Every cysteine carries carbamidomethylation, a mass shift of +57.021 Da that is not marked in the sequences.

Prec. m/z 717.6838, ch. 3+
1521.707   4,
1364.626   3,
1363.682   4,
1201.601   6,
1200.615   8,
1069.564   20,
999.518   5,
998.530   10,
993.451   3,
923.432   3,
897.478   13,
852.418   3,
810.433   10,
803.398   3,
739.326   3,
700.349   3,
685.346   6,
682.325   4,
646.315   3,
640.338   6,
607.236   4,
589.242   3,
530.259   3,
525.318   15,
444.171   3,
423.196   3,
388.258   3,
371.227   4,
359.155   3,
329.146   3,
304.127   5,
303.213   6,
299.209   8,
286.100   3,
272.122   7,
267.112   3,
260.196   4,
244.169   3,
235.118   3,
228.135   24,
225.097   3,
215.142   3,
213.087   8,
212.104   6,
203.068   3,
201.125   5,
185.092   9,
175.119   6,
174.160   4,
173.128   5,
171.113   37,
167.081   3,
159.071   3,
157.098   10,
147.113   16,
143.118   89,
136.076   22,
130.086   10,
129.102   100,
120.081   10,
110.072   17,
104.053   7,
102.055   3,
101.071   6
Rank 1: AVGVDSTGTYMATSGLDHQLK
Posterior probability: 99%
Mods: none; Elemental formula: C91H147N25O33S; Monoisotopic mass: 2150.0314 Da; Precursor error: -0.8 ppm; Matched intensity: 75%; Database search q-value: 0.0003; Protein match: WD repeat domain 46 (Wdr46, A0A8J8XQ12); Location: 393-413; Species: Rattus norvegicus; Measured neutral mass: 2150.030 Da; Order not fixed by the main ion series: A1-V2, V4-T7, G8-T9, G15-L16
Identified fragments:
1521.707   4 = y14,
1364.626   3 = ?,
1363.682   4 = y12,
1201.601   6 = ?,
1200.615   8 = y11,
1069.564   20 = y10,
999.518   5 = ?,
998.530   10 = y9,
993.451   3 = ?,
923.432   3 = ?,
897.478   13 = y8,
852.418   3 = ?,
810.433   10 = y7,
803.398   3 = y15-17^2+,
739.326   3 = ?,
700.349   3 = ?,
685.346   6 = ?,
682.325   4 = y12^2+,
646.315   3 = ?,
640.338   6 = y5,
607.236   4 = ?,
589.242   3 = ?,
530.259   3 = ?,
525.318   15 = y4,
444.171   3 = ?,
423.196   3 = GLDH internal,
388.258   3 = y3,
371.227   4 = y3-17,
359.155   3 = GVDS internal,
329.146   3 = ?,
304.127   5 = ?,
303.213   6 = ?,
299.209   8 = ?,
286.100   3 = ?,
272.122   7 = GVD internal,
267.112   3 = ?,
260.196   4 = y2,
244.169   3 = ?,
235.118   3 = ?,
228.135   24 = b3,
225.097   3 = ?,
215.142   3 = ?,
213.087   8 = ?,
212.104   6 = ?,
203.068   3 = DS internal,
201.125   5 = ?,
185.092   9 = ?,
175.119   6 = ?,
174.160   4 = ?,
173.128   5 = ?,
171.113   37 = b2,
167.081   3 = ?,
159.071   3 = ?,
157.098   10 = VG internal,
147.113   16 = y1,
143.118   89 = a2,
136.076   22 = immonium Y,
130.086   10 = y1-17,
129.102   100 = y1-18,
120.081   10 = ?,
110.072   17 = immonium H,
104.053   7 = immonium M,
102.055   3 = ?,
101.071   6 = immonium Q

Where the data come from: The sample analysed here came from Rattus norvegicus. Sample details: material: primary hippocampal neurons, immunoprecipitate; time: 10 days in vitro. Digestion was done with trypsin. The measurements were made on Q Exactive HF-X. Fragment peaks have been charge-reduced to 1+ wherever their charge could be determined.